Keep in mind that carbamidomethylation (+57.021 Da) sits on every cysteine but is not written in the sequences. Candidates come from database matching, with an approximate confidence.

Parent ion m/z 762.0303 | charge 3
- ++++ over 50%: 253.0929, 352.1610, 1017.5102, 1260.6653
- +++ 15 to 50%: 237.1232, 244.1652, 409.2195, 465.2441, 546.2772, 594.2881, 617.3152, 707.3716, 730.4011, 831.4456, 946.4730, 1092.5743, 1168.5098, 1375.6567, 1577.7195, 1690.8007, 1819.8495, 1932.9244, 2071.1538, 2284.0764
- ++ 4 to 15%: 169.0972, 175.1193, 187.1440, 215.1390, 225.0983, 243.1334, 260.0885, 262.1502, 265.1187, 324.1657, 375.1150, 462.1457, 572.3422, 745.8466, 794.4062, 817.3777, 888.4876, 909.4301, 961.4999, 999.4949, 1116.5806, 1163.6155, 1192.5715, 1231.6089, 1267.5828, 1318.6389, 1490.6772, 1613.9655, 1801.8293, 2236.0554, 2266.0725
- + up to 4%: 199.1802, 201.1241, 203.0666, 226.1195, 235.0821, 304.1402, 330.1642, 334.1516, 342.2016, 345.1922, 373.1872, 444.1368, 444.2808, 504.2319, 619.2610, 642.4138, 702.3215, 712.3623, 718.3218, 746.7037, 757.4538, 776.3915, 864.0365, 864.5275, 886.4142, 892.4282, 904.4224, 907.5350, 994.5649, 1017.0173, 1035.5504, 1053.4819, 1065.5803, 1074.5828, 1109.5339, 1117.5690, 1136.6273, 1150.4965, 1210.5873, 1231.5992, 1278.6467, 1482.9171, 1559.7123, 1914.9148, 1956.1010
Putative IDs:
  [Formyl]-SHVLEISDGSDVADTIAHFSR - 80%
  S[Formyl]HVLEISDGSDVADTIAHFSR - 10%
Source protein: AT-hook motif nuclear-localized protein 20 (AHL20, Q8GWQ2) | Residues: 96-116 | Neutral mass: 2283.069 Da
Identified fragments (best match):
175.1193: y1
187.1440: int. TI-CO
201.1241: int. IS
203.0666: int. SD
215.1390: int. TI
225.0983: a2
235.0821: b2-H2O
243.1334: int. LE
253.0929: b2
260.0885: int. SDG
262.1502: y2
324.1657: a3
330.1642: int. EIS
334.1516: b3-H2O
342.2016: int. VLE
352.1610: b3
375.1150: int. DGSD
409.2195: y3
465.2441: b4
546.2772: y4
594.2881: b5
617.3152: y5
707.3716: b6
718.3218: b14-H2O^2
730.4011: y6
745.8466: y14^2
776.3915: b7-H2O
794.4062: b7
831.4456: y7
909.4301: b8
946.4730: y8
999.4949: y9-H2O
1017.5102: y9
1053.4819: b10
1116.5806: y10
1150.4965: b11-H2O
1168.5098: b11
1231.6089: y11
1267.5828: b12
1318.6389: y12
1375.6567: y13
1490.6772: y14
1559.7123: y15-H2O
1577.7195: y15
1690.8007: y16
1801.8293: y17-H2O
1819.8495: y17
1914.9148: y18-H2O
1932.9244: y18
2284.0764: precursor

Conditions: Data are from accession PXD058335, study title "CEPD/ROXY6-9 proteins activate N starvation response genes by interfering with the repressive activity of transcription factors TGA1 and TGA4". Material from Arabidopsis thaliana was analysed. Protease used: trypsin. The instrument used was Q Exactive HF. These are deconvoluted peaks, so an ion of higher charge, the precursor included, can appear at its 1+ m/z.